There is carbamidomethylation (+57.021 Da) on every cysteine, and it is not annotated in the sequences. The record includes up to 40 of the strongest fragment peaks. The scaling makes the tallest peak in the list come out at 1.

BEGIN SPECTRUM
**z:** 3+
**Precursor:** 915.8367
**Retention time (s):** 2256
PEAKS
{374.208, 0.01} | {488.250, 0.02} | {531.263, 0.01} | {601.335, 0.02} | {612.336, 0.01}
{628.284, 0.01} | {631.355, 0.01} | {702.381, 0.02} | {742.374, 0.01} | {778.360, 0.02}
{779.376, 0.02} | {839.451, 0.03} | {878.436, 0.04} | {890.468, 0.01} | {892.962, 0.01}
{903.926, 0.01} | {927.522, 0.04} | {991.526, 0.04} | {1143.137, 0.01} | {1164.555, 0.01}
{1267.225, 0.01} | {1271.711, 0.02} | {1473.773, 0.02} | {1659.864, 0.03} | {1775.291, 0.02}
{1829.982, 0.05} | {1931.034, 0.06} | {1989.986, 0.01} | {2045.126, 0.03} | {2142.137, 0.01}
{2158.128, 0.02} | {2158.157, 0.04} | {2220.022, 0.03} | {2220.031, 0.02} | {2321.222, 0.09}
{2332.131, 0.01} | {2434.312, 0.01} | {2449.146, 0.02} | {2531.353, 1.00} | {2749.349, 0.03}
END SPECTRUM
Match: TIPLYNLTGLSVSN[Deamidated]GKDQLVVFHTK (good, 85%)
Modifications: deamidation on N14; Theoretical neutral mass: 2744.4749 Da; Precursor mass error: +4.9 ppm; Matched intensity: 73%; Backbone bonds with an ion: 10 of 24; From protein: Unconventional myosin-Id (Myo1d, Q5SYD0); Residues: 898-922; Precursor neutral mass: 2744.488 Da
Annotation: 374.21 -> int. PLY; 488.25 -> int. PLYN; 601.34 -> int. PLYNL; 631.36 -> y5; 702.38 -> b6; 1271.71 -> y11; 1473.77 -> y13; 1829.98 -> y17; 1931.03 -> y18; 2158.16 -> y20; 2321.22 -> y21; 2434.31 -> y22; 2531.35 -> y23

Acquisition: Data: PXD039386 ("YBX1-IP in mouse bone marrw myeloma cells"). Sampled organism(s): Mus musculus. Conditions of this sample: material: bone marrow myeloma cells; treatment: immunoprecipitation with anti-YBX1 antibody; extract: YBX1 immunoprecipitate, in-gel trypsin digest. The digest was prepared with trypsin. Fragment spectra were generated by CID and measured on Q Exactive HF.